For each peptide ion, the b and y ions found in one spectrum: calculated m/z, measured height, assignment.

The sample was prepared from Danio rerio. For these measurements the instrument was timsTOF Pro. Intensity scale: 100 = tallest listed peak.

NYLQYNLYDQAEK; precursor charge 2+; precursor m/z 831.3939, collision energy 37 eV
(276.155 15) <y2>
(278.114 44) <b2>
(347.193 19) <y3>
(391.198 100) <b3>
(475.251 15) <y4>
(519.256 23) <b4>
(590.278 17) <y5>
(682.320 14) <b5>
(753.341 14) <y6>
(796.362 4) <b6>
(866.425 17) <y7>
(909.446 4) <b7>
(980.468 11) <y8>
(1072.510 8) <b8>
(1143.532 23) <y9>
(1187.537 17) <b9>
(1271.590 19) <y10>
(1384.674 8) <y11>

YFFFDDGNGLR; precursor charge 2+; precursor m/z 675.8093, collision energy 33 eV
(311.139 58) <b2>
(458.207 40) <b3>
(516.289 95) <y5>
(631.316 76) <y6>
(746.343 34) <y7>
(893.411 15) <y8>
(1040.480 100) <y9>
(1187.548 73) <y10>

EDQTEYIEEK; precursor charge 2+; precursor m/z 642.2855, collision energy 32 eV
(245.077 17) <b2>
(276.155 23) <y2>
(373.135 31) <b3>
(405.198 84) <y3>
(474.183 22) <b4>
(518.282 66) <y4>
(603.226 5) <b5>
(681.345 100) <y5>
(766.289 13) <b6>
(810.388 63) <y6>
(879.373 16) <b7>
(911.436 45) <y7>
(1008.416 6) <b8>
(1039.494 21) <y8>
(1154.521 11) <y9>

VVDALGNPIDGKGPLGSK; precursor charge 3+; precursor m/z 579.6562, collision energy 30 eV
(291.166 32) <y3>
(314.171 39) <b3>
(385.208 11) <b4>
(404.250 24) <y4>
(486.280 22) <y10 2+>
(498.292 20) <b5>
(501.303 56) <y5>
(534.806 68) <y11 2+>
(555.314 31) <b6>
(558.325 11) <y6>
(591.828 100) <y12 2+>
(620.338 69) <y13 2+>
(669.357 54) <b7>
(676.880 37) <y14 2+>
(686.420 41) <y7>
(712.399 58) <y15 2+>
(743.441 30) <y8>
(752.412 20) <b16 2+>
(769.912 65) <y16 2+>
(819.446 56) <y17 2+>
(858.468 55) <y9>
(879.493 11) <b9>
(971.552 11) <y10>
(1068.605 21) <y11>
(1182.648 41) <y12>
(1239.669 13) <y13>

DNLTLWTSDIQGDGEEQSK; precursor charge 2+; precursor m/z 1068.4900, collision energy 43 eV
(230.077 33) <b2>
(343.161 93) <b3>
(362.203 81) <y3>
(444.209 78) <b4>
(491.246 33) <y4>
(557.293 81) <b5>
(677.310 53) <y6>
(743.372 66) <b6>
(792.337 16) <y7>
(844.420 76) <b7>
(849.358 50) <y8>
(931.452 17) <b8>
(977.417 52) <y9>
(1046.479 91) <b9>
(1090.501 100) <y10>
(1159.563 41) <b10>
(1205.528 17) <y11>
(1287.622 34) <b11>
(1292.560 47) <y12>
(1344.643 34) <b12>
(1393.608 41) <y13>
(1579.687 41) <y14>
(1692.771 16) <y15>

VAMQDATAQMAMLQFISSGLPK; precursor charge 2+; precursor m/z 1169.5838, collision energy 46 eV
(302.153 70) <b3>
(357.250 74) <y3>
(414.271 35) <y4>
(501.303 81) <y5>
(545.239 26) <b5>
(588.335 81) <y6>
(616.276 35) <b6>
(701.419 33) <y7>
(717.324 21) <b7>
(788.361 49) <b8>
(848.488 56) <y8>
(916.419 100) <b9>
(976.546 77) <y9>
(1047.460 56) <b10>
(1089.630 26) <y10>
(1118.497 49) <b11>
(1220.671 49) <y11>
(1291.708 88) <y12>
(1422.748 95) <y13>
(1621.844 47) <y15>

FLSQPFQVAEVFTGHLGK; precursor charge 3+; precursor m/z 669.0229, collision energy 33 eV
(256.153 43) <y5 2+>
(261.160 100) <b2>
(306.677 37) <y6 2+>
(317.218 60) <y3>
(348.192 25) <b3>
(380.211 40) <y7 2+>
(429.745 48) <y8 2+>
(454.277 29) <y4>
(476.250 33) <b4>
(511.299 87) <y5>
(529.785 34) <y10 2+>
(573.303 15) <b5>
(579.319 29) <y11 2+>
(612.346 89) <y6>
(643.349 41) <y12 2+>
(716.883 40) <y13 2+>
(720.372 25) <b6>
(759.415 27) <y7>
(765.409 28) <y14 2+>
(829.438 21) <y15 2+>
(848.430 32) <b7>
(858.483 29) <y8>
(872.954 32) <y16 2+>
(901.467 7) <b16 2+>
(929.497 7) <y17 2+>
(929.978 15) <b17 2+>
(947.499 19) <b8>
(987.526 28) <y9>
(1058.563 34) <y10>
(1147.578 7) <b10>
(1157.631 25) <y11>
(1246.647 28) <b11>
(1285.690 27) <y12>
(1432.758 15) <y13>
(1494.763 6) <b13>
(1529.811 7) <y14>

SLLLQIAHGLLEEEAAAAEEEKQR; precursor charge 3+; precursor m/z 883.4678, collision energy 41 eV
(201.123 38) <b2>
(303.178 21) <y2>
(314.207 100) <b3>
(427.292 63) <b4>
(431.272 44) <y3>
(445.222 44) <y7 2+>
(480.741 12) <y8 2+>
(516.259 32) <y9 2+>
(523.821 49) <b10 2+>
(555.350 42) <b5>
(560.315 33) <y4>
(580.364 56) <b11 2+>
(644.885 47) <b12 2+>
(668.434 38) <b6>
(680.821 62) <y12 2+>
(689.358 11) <y5>
(709.406 13) <b13 2+>
(773.927 47) <b14 2+>
(809.446 62) <b15 2+>
(818.400 66) <y6>
(858.426 33) <y15 2+>
(886.937 37) <y16 2+>
(889.437 42) <y7>
(955.466 36) <y17 2+>
(960.474 21) <y8>
(990.985 26) <y18 2+>
(1031.512 20) <y9>
(1046.636 10) <b10>
(1047.527 23) <y19 2+>
(1102.549 45) <y10>
(1111.556 43) <y20 2+>
(1159.720 25) <b11>

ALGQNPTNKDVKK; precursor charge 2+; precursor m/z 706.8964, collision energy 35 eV
(242.150 38) <b3>
(275.208 100) <y2>
(370.208 41) <b4>
(374.276 71) <y3>
(484.251 26) <b5>
(489.303 97) <y4>
(581.304 26) <b6>
(617.398 35) <y5>
(682.352 39) <b7>
(731.441 58) <y6>
(796.395 22) <b8>
(832.489 19) <y7>
(924.490 23) <b9>
(929.541 48) <y8>
(1039.517 45) <b10>
(1043.584 67) <y9>
(1138.585 39) <b11>
(1228.664 22) <y11>
(1266.680 8) <b12>